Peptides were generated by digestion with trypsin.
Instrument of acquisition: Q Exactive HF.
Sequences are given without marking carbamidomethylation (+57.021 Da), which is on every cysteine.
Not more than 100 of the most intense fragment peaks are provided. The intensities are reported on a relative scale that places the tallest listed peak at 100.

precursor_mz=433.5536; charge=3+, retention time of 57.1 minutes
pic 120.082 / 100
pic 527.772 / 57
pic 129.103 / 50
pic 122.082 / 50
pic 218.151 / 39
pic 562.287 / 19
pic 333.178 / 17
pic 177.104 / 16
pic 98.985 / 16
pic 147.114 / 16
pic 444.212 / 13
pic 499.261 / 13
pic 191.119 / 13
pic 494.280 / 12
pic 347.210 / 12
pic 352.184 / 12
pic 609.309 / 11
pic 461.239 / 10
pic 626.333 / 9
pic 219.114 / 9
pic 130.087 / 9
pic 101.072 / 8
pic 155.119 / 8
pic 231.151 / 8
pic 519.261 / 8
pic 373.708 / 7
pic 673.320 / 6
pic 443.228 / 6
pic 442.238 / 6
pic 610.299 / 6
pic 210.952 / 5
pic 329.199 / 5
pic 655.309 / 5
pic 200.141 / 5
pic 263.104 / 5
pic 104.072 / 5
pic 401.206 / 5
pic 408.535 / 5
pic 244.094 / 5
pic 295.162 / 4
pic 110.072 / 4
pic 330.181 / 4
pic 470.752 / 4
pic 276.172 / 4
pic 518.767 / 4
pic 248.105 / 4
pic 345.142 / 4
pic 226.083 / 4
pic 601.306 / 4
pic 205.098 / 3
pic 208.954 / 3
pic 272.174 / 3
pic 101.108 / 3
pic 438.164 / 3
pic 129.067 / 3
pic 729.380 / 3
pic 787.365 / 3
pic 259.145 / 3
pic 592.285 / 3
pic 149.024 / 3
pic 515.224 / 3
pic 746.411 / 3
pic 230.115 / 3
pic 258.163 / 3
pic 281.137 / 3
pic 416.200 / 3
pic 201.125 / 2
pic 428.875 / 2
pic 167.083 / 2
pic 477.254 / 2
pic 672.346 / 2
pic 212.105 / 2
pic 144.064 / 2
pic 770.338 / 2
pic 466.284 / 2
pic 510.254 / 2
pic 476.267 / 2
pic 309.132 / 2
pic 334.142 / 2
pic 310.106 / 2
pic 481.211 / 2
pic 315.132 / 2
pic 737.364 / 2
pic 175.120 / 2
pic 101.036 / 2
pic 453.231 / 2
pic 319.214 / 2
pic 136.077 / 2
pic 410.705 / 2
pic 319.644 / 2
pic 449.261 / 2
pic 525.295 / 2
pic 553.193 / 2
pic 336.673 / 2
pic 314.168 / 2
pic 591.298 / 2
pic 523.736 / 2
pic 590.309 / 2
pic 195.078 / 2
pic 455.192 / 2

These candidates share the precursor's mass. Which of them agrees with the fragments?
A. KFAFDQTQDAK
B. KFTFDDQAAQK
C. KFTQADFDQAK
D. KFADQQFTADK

Select A (KFAFDQTQDAK).

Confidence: confident
Fragment annotation: 101.07: imm(Q) | 101.11: a1 | 120.08: imm(F) | 129.10: y1-H2O | 130.09: y1-NH3 | 147.11: y1 | 191.12: int FA-CO | 200.14: y2-H2O | 201.13: y2-NH3 | 212.11: int QT-H2O | 218.15: y2 | 219.11: int FA | 230.12: int QT | 244.09: int DQ | 258.16: b2-H2O | 259.15: b2-NH3 | 263.10: int FD | 276.17: b2 | 315.13: int QDA | 319.21: a3 | 329.20: b3-H2O | 330.18: b3-NH3 | 333.18: y3 | 334.14: int AFD | 336.67: y6-H2O++ | 345.14: int DQT | 347.21: b3 | 410.71: b7-H2O++ | 443.23: y4-H2O | 444.21: y4-NH3 | 461.24: y4 | 466.28: a4 | 476.27: b4-H2O | 477.25: b4-NH3 | 481.21: int FAFD | 494.28: b4 | 562.29: y5 | 591.30: b5-H2O | 592.29: b5-NH3 | 609.31: b5 | 673.32: y6-NH3 | 737.36: b6 | 787.37: y7-H2O